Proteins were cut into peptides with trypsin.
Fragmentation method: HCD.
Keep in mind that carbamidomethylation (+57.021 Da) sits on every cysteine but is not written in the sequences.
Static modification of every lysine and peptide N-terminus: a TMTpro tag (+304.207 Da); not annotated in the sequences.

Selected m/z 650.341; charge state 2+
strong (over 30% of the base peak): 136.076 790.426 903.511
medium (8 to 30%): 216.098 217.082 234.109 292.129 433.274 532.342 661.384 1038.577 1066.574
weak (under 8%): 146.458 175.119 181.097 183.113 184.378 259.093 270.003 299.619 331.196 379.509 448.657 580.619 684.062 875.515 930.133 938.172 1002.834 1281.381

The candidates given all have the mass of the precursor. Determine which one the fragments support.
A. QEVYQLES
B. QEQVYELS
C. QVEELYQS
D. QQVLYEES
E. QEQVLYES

C fits best. A count of matched b and y ions gives 2 for A, 1 for B, 7 for C, 1 for D and 1 for E.

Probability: 99%
Interpreted peaks: immonium Y at 136.076, y2-H2O at 216.098, y2-NH3 at 217.082, y2 at 234.109, internal-EE at 259.093, internal-YQ at 292.129, b1 at 433.274, b2 at 532.342, b3 at 661.384, b4 at 790.426, a5 at 875.515, b5 at 903.511, a6 at 1038.577, b6 at 1066.574